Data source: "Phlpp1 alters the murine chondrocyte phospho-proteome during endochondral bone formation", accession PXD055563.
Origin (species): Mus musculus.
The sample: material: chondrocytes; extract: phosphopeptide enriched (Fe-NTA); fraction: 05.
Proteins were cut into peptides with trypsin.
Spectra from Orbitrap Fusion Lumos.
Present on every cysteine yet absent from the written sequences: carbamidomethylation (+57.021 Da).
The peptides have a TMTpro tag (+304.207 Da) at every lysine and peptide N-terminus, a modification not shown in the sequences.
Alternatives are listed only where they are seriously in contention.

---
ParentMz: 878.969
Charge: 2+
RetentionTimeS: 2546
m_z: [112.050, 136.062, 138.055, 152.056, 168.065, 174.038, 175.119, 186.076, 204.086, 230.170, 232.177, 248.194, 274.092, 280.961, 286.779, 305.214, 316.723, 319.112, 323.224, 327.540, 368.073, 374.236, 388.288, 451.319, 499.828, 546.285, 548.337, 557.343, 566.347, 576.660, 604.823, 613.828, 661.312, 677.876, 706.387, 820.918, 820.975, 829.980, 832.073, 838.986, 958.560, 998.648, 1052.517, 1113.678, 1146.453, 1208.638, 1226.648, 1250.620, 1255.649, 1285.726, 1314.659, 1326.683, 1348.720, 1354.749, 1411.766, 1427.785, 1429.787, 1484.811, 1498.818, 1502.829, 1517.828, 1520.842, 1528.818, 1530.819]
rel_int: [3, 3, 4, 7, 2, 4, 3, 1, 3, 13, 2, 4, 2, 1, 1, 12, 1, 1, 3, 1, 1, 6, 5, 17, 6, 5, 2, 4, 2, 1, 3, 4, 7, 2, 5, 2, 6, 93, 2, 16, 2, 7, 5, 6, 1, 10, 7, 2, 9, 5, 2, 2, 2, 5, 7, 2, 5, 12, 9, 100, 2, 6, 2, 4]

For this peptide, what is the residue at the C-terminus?
Lysine [K].

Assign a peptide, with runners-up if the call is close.
S(+79.97)GDDKDK 99%

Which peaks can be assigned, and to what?
mz,ion
829.980,precursor-H3PO4++
451.319,y1+
305.214,tag ion
1208.638,b6-H3PO4+
661.312,b4-H3PO4+
998.648,y3+
1113.678,y4+
546.285,b3-H3PO4+
1285.726,y6+
557.343,y4++
604.823,b6-H3PO4++
566.347,y2+
548.337,y2-H2O+

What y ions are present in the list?
y1, y2, y3, y4 and y6.

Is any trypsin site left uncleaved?
1 altogether: after K5.

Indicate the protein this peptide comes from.
Cell division cycle and apoptosis regulator protein 1 (Ccar1, Q8CH18), residues 829 to 835.